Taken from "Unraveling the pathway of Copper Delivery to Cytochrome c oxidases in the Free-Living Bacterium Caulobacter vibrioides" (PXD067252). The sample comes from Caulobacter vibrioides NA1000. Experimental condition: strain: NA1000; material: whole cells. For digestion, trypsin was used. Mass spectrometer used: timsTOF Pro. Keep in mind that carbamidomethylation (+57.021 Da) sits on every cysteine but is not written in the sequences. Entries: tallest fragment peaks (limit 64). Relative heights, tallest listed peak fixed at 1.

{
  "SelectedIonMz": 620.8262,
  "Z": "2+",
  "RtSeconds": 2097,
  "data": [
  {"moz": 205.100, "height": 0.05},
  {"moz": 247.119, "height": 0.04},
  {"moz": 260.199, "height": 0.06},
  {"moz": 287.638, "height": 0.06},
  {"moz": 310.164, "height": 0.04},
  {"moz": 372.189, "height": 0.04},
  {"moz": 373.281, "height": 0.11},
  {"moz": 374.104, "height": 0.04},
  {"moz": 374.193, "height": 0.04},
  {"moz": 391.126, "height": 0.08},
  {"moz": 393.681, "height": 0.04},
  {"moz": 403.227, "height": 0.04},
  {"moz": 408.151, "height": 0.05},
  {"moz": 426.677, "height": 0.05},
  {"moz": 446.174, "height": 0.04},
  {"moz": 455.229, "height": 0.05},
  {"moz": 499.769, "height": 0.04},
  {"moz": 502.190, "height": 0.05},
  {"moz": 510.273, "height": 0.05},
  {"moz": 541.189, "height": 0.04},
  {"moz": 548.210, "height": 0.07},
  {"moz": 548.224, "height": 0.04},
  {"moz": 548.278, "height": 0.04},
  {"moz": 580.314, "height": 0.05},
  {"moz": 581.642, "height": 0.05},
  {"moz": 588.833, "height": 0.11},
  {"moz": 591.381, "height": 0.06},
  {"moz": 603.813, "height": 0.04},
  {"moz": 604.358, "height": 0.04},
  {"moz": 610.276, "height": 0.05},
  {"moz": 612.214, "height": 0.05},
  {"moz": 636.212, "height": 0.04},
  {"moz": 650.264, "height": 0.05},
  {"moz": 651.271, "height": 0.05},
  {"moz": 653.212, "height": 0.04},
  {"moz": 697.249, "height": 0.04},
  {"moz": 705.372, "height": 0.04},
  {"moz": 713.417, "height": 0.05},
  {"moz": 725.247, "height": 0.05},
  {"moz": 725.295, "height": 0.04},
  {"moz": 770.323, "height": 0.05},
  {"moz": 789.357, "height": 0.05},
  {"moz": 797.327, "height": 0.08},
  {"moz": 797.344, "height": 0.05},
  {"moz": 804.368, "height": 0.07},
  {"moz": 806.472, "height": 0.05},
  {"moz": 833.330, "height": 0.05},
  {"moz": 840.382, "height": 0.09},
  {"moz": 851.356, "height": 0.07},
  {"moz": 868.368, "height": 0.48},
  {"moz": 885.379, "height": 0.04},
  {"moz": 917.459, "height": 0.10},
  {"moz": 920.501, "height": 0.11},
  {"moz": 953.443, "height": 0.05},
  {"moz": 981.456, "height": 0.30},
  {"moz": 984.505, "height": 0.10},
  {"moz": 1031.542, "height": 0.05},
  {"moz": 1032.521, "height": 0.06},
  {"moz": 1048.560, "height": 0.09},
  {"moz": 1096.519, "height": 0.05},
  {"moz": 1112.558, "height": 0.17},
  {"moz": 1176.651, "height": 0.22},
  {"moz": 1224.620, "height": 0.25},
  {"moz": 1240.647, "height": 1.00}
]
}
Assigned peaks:
260.199 → y2
373.281 → y3
591.381 → y5
984.505 → y8
1112.558 → y9
372.189 → b3
650.264 → b5
797.327 → b6
868.368 → b7
981.456 → b8
455.229 → b4-CH4SO
502.190 → b4-NH3
804.368 → b7-CH4SO
851.356 → b7-NH3
917.459 → b8-CH4SO
1240.647 → precursor
391.126 → int(QDM(ox))
What it could be:
* KQDM(ox)MFAILK | 75%
* KQDMM(ox)FAILK | 20%
The fragments leave the site open.
Source protein: Transcription termination factor Rho (rho, A0A0H3CG88); Location: 90-99; Taxon: Caulobacter vibrioides